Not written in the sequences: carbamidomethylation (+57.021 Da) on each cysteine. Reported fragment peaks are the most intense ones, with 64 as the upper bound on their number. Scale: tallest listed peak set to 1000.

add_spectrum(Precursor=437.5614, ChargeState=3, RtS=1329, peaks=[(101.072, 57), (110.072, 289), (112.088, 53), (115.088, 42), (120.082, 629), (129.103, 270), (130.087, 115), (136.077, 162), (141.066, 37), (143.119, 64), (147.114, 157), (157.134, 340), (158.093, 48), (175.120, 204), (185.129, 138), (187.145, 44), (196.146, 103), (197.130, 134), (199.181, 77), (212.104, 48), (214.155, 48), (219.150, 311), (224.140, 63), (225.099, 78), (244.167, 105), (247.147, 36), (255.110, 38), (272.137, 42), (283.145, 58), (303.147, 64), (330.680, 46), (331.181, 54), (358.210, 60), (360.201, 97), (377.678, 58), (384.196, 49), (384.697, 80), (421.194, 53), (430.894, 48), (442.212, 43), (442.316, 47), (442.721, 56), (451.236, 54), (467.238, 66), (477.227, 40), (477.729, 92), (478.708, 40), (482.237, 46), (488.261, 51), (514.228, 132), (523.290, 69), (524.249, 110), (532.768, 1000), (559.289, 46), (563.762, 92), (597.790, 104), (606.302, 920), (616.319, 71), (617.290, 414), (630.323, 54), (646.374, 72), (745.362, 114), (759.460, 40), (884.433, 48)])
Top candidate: VFYREGAQANR (99%)
PTMs: none
Formula: C57H87N19O17
Calculated mass: 1309.6527 Da
Intensity explained: 51%
Source protein: Methylcrotonoyl-CoA carboxylase subunit alpha, mitochondrial (MCCC1, Q96RQ3)
Location: 697-707
Neutral mass: 1309.662 Da
Peak annotations: y1 175.120, y3 360.201, y4 488.261, y6 616.319, y7 745.362, y8++ 451.236, y9++ 532.768, y10++ 606.302, b2 247.147, y1-NH3 158.093, y2-NH3 272.137, y8-NH3 884.433, y8-NH3++ 442.721, y9-NH3++ 524.249, y10-NH3++ 597.790, b8-H2O++ 467.238, a2 219.150, Imm-Q 101.072, Imm-R-NH3 112.088, Imm-F 120.082, Imm-Y 136.077

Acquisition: Taxonomy: Homo sapiens. The sample: method: Q Exactive, LC-MS/MS. The proteins had been digested by trypsin. The peptide ions were fragmented by HCD.